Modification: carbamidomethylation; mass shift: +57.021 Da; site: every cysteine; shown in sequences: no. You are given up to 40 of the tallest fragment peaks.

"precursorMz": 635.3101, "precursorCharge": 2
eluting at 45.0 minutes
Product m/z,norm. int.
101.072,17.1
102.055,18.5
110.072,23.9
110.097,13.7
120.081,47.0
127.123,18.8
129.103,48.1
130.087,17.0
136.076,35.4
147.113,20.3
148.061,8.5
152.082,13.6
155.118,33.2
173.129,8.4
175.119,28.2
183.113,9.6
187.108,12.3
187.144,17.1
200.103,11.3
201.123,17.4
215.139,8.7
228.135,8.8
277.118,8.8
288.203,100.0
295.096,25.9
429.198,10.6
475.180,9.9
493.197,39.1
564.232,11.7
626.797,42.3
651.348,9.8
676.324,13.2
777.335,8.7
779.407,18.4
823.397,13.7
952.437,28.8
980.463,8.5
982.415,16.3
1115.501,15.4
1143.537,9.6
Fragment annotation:
175.119,y1 +R
288.203,y2 +L
676.324,y6
823.397,y7 +F
952.437,y8 +E
1115.501,y9 +Y
155.118,b1 +(+26)-K
982.415,b8
127.123,a1
626.797,p-NH3^2
277.118,int EF
102.055,immonium E
120.081,immonium F
136.076,immonium Y
Shortlist:
1) (+26)-KYEFGESDLR - good
Modifications: an acetaldehyde adduct on the N-terminus | Theoretical neutral mass: 1268.6037 Da | Precursor error: +1.5 ppm | Matched intensity: 51% | Bond coverage: 6 of 9 | Order not fixed by the main ion series: G5-D8

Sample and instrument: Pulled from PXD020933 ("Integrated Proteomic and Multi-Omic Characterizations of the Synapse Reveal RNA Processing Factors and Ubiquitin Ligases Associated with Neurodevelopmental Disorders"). The study's record names Homo sapiens and Mus musculus. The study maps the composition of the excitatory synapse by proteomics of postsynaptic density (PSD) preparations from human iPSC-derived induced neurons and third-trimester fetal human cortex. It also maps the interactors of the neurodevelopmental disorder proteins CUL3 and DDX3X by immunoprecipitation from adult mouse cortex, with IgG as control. Sample conditions: strain: hiPSC-derived induced neurons; material: induced neurons; time: 3 weeks; extract: postsynaptic density fraction. Peptides were produced with trypsin as the protease. These are HCD spectra acquired on Q Exactive.